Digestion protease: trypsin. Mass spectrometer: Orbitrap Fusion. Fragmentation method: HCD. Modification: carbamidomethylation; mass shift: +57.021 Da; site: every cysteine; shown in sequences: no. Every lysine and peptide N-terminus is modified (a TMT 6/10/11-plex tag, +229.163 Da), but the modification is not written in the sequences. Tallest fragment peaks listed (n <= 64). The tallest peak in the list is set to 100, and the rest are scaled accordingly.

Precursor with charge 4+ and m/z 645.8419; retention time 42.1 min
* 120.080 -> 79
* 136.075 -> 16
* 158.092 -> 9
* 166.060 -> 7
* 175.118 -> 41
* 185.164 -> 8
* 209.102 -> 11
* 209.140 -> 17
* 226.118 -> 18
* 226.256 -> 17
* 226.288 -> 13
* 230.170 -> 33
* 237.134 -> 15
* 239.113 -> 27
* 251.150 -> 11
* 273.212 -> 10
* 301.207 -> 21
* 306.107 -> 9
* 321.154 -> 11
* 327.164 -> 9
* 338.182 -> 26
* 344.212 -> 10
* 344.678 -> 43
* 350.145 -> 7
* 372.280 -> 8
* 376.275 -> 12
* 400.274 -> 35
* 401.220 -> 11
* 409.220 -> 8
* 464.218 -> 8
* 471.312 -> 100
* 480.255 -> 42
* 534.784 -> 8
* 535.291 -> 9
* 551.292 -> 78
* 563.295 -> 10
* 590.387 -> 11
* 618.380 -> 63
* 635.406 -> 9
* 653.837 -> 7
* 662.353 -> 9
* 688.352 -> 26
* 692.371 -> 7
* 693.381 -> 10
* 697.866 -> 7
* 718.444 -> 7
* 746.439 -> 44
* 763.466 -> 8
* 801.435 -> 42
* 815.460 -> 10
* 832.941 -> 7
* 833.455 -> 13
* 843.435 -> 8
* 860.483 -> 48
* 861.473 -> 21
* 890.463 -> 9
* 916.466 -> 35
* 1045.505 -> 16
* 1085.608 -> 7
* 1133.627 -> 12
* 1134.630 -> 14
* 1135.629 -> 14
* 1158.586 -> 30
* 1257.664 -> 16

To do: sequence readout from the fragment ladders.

The 4+ precursor ion, m/z 645.8419, has neutral mass 2579.338 Da.

The y-ion series, read from the C-terminus, with a start of 19.018 (water plus a proton):
y1 175.118: +156.100 = R
y2 338.182: +163.064 = Y
y3 409.220: +71.038 = A
y4 480.255: +71.035 = A
y5 551.292: +71.037 = A
y6 688.352: +137.060 = H
y7 801.435: +113.083 = L/I
y8 916.466: +115.031 = maybe D
y9 1045.505: +129.039 = E
y10 1158.586: +113.081 = L/I
y11 1257.664: +99.078 = V
Last y ion to MH+: 1322.68 = an unresolved gap

Start at 1.007 (a proton) and follow the b series from the N-terminus:
b1 301.207: +300.200 = A with the terminal +229.16
b2 400.274: +99.067 = V
b3 471.312: +71.038 = A
b4 618.380: +147.068 = F
b5 746.439: +128.059 = Q
b6 860.483: +114.044 = N

Between the cleavages of b 860.483 and y 1257.664, by the precursor mass: 463.21 = an unresolved gap

Result: AVAFQN<gap 463.21>VLE<gap 115.031>LHAAAYR, incomplete where a mass is shown. Any L could be I.

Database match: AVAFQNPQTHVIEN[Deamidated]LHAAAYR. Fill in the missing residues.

463.21: PQTH, 463.218 by calculation
115.031: N[Deamidated], 115.027 by calculation
Peptide mass: 2579.345 Da (calculated).

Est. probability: 0.99
Fragment matches:
471.312  b3
120.080  imm F
551.292  y5
618.380  b4
860.483  b6
746.439  b5
344.678  y6++
801.435  y7
480.255  y4
175.118  y1
916.466  y8
400.274  b2
230.170  cleaved tag
1158.586  y10
239.113  TH internal
688.352  y6
338.182  y2
301.207  b1
226.118  PQ internal
209.140  HV-CO internal
1257.664  y11
1045.505  y9
136.075  imm Y
237.134  HV internal
321.154  y2-NH3
251.150  LH internal
590.387  a4
209.102  HA internal
401.220  y7++
273.212  a1
563.295  PQTHV internal
327.164  PQT internal
662.353  b10++
890.463  b14++
158.092  y1-NH3
409.220  y3
372.280  a2
832.941  b13++
653.837  b10-NH3++
697.866  y12++
718.444  a5